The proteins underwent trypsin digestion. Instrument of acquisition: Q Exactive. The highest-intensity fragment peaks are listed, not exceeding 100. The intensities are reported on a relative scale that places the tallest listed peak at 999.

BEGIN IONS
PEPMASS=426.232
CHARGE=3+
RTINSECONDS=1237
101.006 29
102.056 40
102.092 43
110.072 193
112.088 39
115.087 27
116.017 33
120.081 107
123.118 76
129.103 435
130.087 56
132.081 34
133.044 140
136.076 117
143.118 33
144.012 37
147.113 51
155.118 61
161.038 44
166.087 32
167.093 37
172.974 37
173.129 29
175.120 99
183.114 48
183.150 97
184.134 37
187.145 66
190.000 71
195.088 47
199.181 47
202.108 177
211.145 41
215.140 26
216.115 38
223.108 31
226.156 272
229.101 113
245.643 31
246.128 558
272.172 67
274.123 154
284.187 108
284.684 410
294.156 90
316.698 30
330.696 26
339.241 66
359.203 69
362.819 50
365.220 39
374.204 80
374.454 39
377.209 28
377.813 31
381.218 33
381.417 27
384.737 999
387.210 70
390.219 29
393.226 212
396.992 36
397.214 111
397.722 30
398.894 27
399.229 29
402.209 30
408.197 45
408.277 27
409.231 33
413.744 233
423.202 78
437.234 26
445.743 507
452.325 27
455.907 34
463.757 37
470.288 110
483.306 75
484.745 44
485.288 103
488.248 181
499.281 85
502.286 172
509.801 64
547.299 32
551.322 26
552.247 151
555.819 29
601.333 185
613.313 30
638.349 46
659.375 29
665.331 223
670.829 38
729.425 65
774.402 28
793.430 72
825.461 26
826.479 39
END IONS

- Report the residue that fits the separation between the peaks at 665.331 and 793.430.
  Delta = 128.099; match: lysine (K) (residue mass 128.095).

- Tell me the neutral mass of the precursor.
  In daltons, 1275.674, from (m/z − 1.00728) × 3.

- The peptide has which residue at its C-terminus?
  R, that is, arginine.

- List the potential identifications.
  C[Carbamidomethyl]LLPKIETM[Oxidation]R
P(correct): 99%

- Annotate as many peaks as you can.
  - 175.12: y1
- 423.20: y3
- 552.25: y4
- 665.33: y5
- 793.43: y6
- 397.21: y6++
- 445.74: y7++
- 502.29: y8++
- 274.12: b2
- 387.21: b3
- 359.20: y3-CH4SO
- 488.25: y4-CH4SO
- 601.33: y5-CH4SO
- 729.43: y6-CH4SO
- 365.22: y6-CH4SO++
- 826.48: y7-CH4SO
- 413.74: y7-CH4SO++
- 437.23: y7-NH3++
- 470.29: y8-CH4SO++
- 133.04: a1
- 246.13: a2
- 339.24: int(LPK)
- 452.33: int(LLPK)
- 102.06: Imm-E
- 112.09: Imm-R-NH3

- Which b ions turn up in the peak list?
  b2 and b3.

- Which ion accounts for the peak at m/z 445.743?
  Assignment for m/z 445.743: y7++, i.e. the last 7 residues (PKIETMR), charge 2+.